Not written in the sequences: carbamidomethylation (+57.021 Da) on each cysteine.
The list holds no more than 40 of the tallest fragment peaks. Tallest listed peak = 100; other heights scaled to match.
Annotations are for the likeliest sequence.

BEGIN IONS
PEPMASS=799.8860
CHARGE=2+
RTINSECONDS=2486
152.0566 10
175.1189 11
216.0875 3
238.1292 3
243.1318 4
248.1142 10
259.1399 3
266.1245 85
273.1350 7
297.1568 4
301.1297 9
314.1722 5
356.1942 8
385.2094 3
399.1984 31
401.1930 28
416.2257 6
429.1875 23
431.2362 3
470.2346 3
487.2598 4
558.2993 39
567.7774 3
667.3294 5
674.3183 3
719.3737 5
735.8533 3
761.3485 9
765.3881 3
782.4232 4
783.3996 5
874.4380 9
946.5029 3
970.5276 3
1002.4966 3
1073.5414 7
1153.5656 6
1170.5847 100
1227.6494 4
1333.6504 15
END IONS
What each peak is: y1 +R (175.1189), y3 +QQ (431.2362), y6 +GGE (674.3183), y7 +S (761.3485), y8 +L (874.4380), y9 +Q (1002.4966), y10 +A (1073.5414), y11 +P (1170.5847), y12 +Y (1333.6504), y12^2+ (667.3294), y13^2+ +H (735.8533), b3 +AGH (266.1245), b4 +Y (429.1875), y11-NH3 (1153.5656), b3-H2O (248.1142), a3 (238.1292), a4 (401.1930), internal HY-CO (273.1350), internal PAQ (297.1568), internal HY (301.1297)
Rank 1: AGHYPAQLSGGEQQR
Estimated probability: 0.99
PTMs: none
Calculated monoisotopic mass: 1597.7597 Da
Mass error: -1.4 ppm
Matched intensity: 70%
Bond coverage: 10 of 14
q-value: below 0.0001
Measured neutral mass: 1597.757 Da

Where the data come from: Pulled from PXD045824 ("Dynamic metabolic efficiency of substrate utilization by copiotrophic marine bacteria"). The study's record names Alteromonas macleodii and Ruegeria pomeroyi DSS-3. Experimental condition: strain: DSS-3; material: cells; medium: glucose + acetate. Cleaved with trypsin. Instrument = Orbitrap Fusion.